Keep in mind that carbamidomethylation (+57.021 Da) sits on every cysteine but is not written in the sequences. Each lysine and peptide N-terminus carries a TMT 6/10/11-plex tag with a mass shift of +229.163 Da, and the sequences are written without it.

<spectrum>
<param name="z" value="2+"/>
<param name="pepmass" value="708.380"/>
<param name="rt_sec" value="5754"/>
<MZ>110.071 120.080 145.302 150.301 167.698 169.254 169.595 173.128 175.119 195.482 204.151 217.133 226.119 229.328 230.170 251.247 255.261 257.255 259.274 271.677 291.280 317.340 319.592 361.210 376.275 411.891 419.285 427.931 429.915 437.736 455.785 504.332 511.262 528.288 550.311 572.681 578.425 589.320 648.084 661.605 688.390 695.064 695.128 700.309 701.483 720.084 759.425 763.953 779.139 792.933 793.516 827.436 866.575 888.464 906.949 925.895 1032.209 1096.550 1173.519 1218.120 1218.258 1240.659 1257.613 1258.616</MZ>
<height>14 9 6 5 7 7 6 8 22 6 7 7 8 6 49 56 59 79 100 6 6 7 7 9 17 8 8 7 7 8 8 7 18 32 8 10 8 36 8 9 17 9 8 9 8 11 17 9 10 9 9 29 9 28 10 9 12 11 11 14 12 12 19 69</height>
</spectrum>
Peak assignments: 230.170 intact tag; 589.320 b3; 528.288 y4; 827.436 y7; 888.464 b6; 175.119 y1; 511.262 y4-NH3; 759.425 b5; 688.390 b4; 1096.550 b8-NH3; 361.210 b1
Interpretation: MIDVAEPQQR
Confidence: 0.98
Mods: only the fixed ones
Molecular formula: C57[13C]4H103N16[15N]O19S
Matched intensity: 25%
Source protein: Pumilio RNA-binding family (MGAL_10B090163, A0A8B6G0P4)
Position in protein: 593-602
Species: Mytilus galloprovincialis
Observed mass: 1414.745 Da

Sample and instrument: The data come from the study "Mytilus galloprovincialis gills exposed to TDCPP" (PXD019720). Source organism: Mytilus galloprovincialis. Experimental condition: run type: fraction series; material: gills; mixed conditions: control, solvent control (acetone) and TDCPP 10 µg/L at 7 and 28 days; extract: high pH reversed-phase peptide fraction; fraction: fraction 3. The digesting enzyme was trypsin. The experiment used LTQ Orbitrap Elite as its mass spectrometer.